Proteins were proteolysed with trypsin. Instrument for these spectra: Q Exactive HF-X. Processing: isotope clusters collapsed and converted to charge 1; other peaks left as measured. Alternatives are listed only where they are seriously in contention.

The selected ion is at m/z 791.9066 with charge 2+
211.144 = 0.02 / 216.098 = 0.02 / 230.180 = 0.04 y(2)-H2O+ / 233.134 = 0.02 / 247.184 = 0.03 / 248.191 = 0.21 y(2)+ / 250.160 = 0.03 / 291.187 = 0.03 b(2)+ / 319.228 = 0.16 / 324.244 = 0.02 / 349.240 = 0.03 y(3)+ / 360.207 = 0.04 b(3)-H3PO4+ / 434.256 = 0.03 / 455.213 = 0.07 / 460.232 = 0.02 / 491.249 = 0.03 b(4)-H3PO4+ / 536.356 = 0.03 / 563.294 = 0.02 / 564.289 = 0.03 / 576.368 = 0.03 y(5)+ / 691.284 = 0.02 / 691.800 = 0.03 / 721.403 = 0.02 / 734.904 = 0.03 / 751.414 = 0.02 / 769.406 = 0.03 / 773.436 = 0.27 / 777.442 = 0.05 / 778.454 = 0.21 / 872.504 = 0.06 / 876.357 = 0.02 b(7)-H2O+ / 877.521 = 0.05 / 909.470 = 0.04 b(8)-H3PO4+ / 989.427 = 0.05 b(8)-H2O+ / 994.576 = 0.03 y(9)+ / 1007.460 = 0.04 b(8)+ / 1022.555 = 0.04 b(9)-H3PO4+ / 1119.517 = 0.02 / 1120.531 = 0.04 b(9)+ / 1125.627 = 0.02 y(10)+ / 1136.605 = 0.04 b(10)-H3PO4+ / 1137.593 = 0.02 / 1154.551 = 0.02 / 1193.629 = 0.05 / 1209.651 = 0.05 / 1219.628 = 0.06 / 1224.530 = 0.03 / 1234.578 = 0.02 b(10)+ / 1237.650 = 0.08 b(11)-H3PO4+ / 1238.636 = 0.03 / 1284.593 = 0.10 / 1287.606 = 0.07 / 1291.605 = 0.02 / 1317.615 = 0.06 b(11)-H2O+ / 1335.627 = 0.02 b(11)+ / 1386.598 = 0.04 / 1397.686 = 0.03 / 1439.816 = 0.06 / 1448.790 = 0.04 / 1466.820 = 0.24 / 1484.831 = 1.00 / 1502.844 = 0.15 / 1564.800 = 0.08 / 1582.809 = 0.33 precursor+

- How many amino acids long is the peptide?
  Residue count: 13.

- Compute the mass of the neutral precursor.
  That works out to 1581.799 Da: (m/z − 1.00728) × 2.

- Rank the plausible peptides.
  R(+6)QS(ph)MAFSILNTPK(+4), almost certain

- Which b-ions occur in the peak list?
  b2, b8, b9, b10 and b11.

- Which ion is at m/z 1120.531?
  For m/z 1120.531, the assignment is b(9)+: the first 9 residues (RQSMAFSIL), charge 1+.

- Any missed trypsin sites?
  It has none.